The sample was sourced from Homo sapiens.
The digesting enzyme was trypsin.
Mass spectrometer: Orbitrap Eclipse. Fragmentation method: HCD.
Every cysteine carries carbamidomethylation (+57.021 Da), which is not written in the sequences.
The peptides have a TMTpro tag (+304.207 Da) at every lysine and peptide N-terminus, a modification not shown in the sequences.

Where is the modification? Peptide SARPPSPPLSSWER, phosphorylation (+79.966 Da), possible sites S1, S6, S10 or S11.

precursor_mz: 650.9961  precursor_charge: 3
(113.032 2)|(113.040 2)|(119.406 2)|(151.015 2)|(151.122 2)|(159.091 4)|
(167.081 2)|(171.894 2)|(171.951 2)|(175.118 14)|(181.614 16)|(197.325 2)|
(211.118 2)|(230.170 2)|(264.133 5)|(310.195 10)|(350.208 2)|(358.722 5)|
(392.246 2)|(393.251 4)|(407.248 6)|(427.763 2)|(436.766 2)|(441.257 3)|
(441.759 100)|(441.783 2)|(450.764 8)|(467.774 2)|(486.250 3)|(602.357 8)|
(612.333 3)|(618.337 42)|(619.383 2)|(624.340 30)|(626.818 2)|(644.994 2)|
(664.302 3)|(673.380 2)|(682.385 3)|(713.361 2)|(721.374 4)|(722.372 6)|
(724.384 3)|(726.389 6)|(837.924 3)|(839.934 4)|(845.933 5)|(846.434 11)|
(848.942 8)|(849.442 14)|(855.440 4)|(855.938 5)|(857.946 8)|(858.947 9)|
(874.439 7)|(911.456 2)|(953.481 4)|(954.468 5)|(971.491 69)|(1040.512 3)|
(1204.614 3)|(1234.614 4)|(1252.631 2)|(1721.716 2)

Site: S6. Peptide: SARPPS[Phospho]PPLSSWER. For y8^2 at 486.250, y7 at 874.439 and y8 at 971.491, S6 gives a match and placement on S10 gives none. It is S6, and not S1, that fits b3^2 at 310.195, b4^2 at 358.722 and b5^2 at 407.248. A modification at S6 accounts for y8^2 at 486.250, y7 at 874.439 and y8 at 971.491, whereas one at S11 does not.

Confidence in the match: almost certain
Assignments: imm. W 159.091, y1 175.118, b3^2 310.195, b4-NH3^2 350.208, b4^2 358.722, b1 392.246, b5^2 407.248, b6-H3PO4^2 441.759, y8^2 486.250, b3-NH3 602.357, parent-H3PO4^3 618.337, b3 619.383, parent-H2O^3 644.994, y5 664.302, b11-H3PO4^2 682.385, b11-H2O^2 722.372, y7 874.439, y8-H2O 953.481, y8-NH3 954.468, y8 971.491, y9-H3PO4 1040.512, y11-H3PO4 1234.614